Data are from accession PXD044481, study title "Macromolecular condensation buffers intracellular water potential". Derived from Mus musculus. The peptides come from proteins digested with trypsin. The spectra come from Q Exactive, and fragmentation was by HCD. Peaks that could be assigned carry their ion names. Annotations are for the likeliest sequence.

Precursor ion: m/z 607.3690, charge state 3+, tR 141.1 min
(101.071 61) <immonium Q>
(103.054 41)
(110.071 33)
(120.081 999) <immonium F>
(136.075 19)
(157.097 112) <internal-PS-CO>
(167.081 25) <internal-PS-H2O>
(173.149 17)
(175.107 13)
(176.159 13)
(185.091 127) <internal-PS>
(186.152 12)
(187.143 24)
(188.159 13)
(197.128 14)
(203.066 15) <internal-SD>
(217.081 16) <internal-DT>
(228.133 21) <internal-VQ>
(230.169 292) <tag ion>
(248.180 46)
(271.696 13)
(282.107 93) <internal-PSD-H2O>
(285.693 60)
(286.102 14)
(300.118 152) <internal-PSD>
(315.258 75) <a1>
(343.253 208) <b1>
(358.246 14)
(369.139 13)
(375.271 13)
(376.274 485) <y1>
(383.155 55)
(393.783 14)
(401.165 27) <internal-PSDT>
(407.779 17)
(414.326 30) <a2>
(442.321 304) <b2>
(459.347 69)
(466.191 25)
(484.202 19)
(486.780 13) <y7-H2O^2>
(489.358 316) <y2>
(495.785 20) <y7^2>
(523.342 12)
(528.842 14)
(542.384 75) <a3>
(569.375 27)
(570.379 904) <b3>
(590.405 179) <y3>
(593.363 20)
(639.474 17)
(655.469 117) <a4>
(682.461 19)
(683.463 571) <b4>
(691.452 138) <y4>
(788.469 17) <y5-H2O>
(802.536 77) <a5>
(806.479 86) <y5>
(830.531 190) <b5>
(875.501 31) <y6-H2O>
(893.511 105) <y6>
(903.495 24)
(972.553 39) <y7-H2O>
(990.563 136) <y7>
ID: [TMT6plex]-LVQLFPSDTTLK[TMT6plex]
Confidence: very high
Elemental formula: C79[13C]8H144N16[15N]2O23 | Precursor error: -0.5 ppm | Share of listed intensity explained: 90% | Cleavages seen: 11 of 11 | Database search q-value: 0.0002 | Protein match: Aspartyl/asparaginyl beta-hydroxylase (Asph, Q8BSY0) | Neutral mass: 1819.085 Da